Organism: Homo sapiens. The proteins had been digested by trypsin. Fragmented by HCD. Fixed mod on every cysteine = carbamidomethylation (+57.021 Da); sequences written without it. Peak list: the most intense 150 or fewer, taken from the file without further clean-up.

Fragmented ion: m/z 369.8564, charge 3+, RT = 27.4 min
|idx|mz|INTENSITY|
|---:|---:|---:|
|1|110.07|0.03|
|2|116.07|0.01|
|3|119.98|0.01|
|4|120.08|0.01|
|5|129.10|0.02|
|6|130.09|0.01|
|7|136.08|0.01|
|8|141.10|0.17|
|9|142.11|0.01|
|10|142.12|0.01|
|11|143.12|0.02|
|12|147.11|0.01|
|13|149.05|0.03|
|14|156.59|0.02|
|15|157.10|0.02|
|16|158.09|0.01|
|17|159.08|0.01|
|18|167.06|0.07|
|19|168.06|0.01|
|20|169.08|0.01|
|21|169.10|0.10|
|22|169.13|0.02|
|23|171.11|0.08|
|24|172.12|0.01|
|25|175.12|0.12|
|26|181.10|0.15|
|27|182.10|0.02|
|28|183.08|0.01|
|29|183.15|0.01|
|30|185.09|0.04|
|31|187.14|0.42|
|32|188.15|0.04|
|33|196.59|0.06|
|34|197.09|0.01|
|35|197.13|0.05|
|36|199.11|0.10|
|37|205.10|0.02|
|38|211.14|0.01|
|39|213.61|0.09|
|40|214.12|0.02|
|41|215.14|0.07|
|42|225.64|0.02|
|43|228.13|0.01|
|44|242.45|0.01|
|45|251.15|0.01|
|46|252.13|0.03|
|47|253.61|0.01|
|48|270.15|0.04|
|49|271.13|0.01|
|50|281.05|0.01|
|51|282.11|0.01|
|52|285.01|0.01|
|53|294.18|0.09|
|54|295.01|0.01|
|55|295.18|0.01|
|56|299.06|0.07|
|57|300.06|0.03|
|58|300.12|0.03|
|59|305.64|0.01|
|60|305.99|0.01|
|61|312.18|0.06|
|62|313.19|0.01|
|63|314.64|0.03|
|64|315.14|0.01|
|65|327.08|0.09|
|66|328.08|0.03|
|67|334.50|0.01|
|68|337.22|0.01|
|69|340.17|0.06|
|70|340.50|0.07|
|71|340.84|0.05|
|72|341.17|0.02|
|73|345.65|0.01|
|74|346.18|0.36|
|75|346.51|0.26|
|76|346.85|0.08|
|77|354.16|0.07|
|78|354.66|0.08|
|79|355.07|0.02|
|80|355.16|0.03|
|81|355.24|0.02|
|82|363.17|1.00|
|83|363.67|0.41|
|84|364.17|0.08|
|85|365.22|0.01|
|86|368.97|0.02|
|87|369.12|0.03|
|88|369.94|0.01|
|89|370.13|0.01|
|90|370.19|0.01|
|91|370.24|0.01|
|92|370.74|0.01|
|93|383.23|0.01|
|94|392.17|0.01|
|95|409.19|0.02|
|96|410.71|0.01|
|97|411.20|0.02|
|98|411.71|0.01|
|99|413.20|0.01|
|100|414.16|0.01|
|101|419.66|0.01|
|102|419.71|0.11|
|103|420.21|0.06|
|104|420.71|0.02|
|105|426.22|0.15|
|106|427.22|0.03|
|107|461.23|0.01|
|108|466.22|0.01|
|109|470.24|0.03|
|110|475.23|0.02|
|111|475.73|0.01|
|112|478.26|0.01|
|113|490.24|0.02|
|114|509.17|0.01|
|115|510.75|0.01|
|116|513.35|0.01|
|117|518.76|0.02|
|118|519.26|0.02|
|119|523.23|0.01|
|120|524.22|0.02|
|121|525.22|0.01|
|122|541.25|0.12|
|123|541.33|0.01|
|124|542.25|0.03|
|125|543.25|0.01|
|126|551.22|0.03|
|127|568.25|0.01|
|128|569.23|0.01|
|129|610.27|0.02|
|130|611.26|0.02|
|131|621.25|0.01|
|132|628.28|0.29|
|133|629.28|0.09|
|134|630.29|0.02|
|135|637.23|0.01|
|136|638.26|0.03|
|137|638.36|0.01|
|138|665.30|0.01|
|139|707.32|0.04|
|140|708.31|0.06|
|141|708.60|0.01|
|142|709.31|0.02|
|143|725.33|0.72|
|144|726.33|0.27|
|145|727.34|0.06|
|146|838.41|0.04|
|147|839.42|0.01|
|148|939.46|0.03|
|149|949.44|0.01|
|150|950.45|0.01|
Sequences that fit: {"APTLPSDNHR": "99%"}
Theoretical neutral mass: 1106.5469 Da; Precursor error: +0.5 ppm; Intensity explained: 84%; Bond coverage: 9 of 9; Taxon: Homo sapiens; Observed mass: 1106.547 Da; Residues the ladder does not order: none
Fragment annotation:
110.07  imm. H
141.10  a2
142.11  a2 iso1
156.59  y2++
157.10  internal-PS-CO
158.09  y1-NH3
169.10  b2
171.11  internal-PT-CO
172.12  internal-PT-CO iso1
175.12  y1
181.10  internal-PT-H2O
182.10  internal-PT-H2O iso1
183.15  internal-LP-CO
185.09  internal-PS
187.14  internal-TL-CO
188.15  internal-TL-CO iso1
197.13  internal-TL-H2O
199.11  internal-PT
205.10  y3-NH3++
211.14  internal-LP
213.61  y3++
214.12  y3++ iso1
215.14  internal-TL
252.13  b3-H2O
270.15  b3
271.13  y4++
282.11  internal-PSD-H2O
300.12  internal-PSD
305.64  y5-H2O++
312.18  y2
314.64  y5++
315.14  y5++ iso1
346.18  y9+++
346.51  y9+++ iso1
346.85  y9+++ iso2
354.16  y6-H2O++
354.66  y6-NH3++
355.16  y6-NH3++ iso1
355.24  a4
363.17  y6++
363.67  y6++ iso1
364.17  y6++ iso2
365.22  b4-H2O
383.23  b4
409.19  y3-NH3
410.71  y7-H2O++
413.20  internal-LPSD
414.16  internal-PSDN
419.71  y7++
420.21  y7++ iso1
420.71  y7++ iso2
426.22  y3
427.22  y3 iso1
461.23  y8-H2O++
470.24  y8++
518.76  y9++
519.26  y9++ iso1
524.22  y4-NH3
525.22  y4-NH3 iso1
541.25  y4
542.25  y4 iso1
551.22  internal-PSDNH
610.27  y5-H2O
628.28  y5
629.28  y5 iso1
630.29  y5 iso2
707.32  y6-H2O
708.31  y6-NH3
709.31  y6-NH3 iso1
725.33  y6
726.33  y6 iso1
727.34  y6 iso2
838.41  y7
839.42  y7 iso1
939.46  y8